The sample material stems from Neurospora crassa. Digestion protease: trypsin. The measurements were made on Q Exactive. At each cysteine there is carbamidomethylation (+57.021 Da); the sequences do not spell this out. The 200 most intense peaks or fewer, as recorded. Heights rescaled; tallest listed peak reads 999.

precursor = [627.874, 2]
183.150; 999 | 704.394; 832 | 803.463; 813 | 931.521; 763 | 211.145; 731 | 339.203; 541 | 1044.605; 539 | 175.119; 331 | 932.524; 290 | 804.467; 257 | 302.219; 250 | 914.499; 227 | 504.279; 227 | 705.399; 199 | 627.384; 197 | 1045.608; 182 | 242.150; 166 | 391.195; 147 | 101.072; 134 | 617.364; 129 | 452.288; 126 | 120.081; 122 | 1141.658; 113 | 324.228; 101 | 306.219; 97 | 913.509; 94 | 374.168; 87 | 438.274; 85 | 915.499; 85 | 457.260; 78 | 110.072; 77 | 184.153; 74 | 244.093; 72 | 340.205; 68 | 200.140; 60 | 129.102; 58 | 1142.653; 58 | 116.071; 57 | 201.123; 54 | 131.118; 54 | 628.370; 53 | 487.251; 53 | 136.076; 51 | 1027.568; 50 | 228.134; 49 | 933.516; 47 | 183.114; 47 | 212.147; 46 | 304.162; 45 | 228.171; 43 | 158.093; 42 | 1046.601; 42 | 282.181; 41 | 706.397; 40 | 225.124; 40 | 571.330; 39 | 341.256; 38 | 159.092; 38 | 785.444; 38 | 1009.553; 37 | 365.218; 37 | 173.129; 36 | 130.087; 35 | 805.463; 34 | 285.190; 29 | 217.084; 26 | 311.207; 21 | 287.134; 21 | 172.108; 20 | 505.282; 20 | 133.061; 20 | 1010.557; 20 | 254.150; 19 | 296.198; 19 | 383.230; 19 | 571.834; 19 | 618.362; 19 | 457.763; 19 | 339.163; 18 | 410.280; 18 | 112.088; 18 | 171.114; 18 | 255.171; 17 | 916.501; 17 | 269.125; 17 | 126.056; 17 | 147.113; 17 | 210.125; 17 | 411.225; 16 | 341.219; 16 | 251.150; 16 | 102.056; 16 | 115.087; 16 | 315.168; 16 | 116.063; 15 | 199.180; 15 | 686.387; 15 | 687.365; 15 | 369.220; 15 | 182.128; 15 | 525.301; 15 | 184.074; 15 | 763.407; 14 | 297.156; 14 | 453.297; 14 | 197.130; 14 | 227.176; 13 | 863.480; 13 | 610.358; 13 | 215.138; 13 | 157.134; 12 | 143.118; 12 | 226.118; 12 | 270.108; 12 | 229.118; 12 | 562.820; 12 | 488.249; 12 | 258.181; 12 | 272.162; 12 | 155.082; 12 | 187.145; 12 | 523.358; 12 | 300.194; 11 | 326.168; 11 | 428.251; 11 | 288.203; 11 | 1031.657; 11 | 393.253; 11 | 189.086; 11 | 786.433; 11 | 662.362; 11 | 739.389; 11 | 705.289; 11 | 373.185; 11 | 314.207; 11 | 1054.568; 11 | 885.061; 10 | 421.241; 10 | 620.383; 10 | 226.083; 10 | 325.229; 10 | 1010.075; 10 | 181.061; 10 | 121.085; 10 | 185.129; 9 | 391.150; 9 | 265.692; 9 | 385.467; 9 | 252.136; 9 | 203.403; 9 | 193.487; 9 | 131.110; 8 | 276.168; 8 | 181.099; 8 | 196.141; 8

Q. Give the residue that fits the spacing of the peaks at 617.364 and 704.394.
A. The interval measures 87.030 and matches serine (S), residue mass 87.032.

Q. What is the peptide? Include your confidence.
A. LPLQVSILSER, confident, 99%

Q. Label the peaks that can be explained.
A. 101.07 (imm Q), 102.06 (imm E), 112.09 (imm R-NH3), 158.09 (y1-NH3), 173.13 (SI-CO internal), 175.12 (y1), 183.11 (SI-H2O internal), 183.15 (a2), 184.15 (a2 M+1), 189.09 (SE-CO internal), 199.18 (IL-CO internal), 200.14 (QV-CO internal), 201.12 (SI internal), 211.15 (b2), 212.15 (b2 M+1), 217.08 (SE internal), 227.18 (IL internal), 228.13 (QV internal), 242.15 (LQ internal), 282.18 (VSI-H2O internal), 287.13 (y2-NH3), 296.20 (SIL-H2O internal), 297.16 (QVS-H2O internal), 300.19 (VSI internal), 304.16 (y2), 306.22 (b3-H2O), 314.21 (SIL internal), 315.17 (QVS internal), 324.23 (b3), 325.23 (b3 M+1), 339.20 (PLQ internal), 340.21 (PLQ internal M+1), 341.22 (LQV internal), 373.19 (y3-H2O), 374.17 (y3-NH3), 391.20 (y3), 428.25 (LQVS internal), 438.27 (PLQV internal), 452.29 (b4), 457.26 (y8-H2O++), 457.76 (y8-H2O++ M+1), 487.25 (y4-NH3), 504.28 (y4), 505.28 (y4 M+1), 525.30 (PLQVS internal), 562.82 (y10-NH3++), 571.33 (y10++), 571.83 (y10++ M+1), 617.36 (y5), 618.36 (y5 M+1), 620.38 (b6-H2O), 686.39 (y6-H2O), 687.37 (y6-NH3), 704.39 (y6), 705.40 (y6 M+1), 706.40 (y6 M+2), 786.43 (y7-NH3), 803.46 (y7), 804.47 (y7 M+1), 805.46 (y7 M+2), 913.51 (y8-H2O), 914.50 (y8-NH3), 915.50 (y8-NH3 M+1), 916.50 (y8-NH3 M+2), 931.52 (y8), 932.52 (y8 M+1), 1044.61 (y9), 1045.61 (y9 M+1), 1141.66 (y10), 1142.65 (y10 M+1)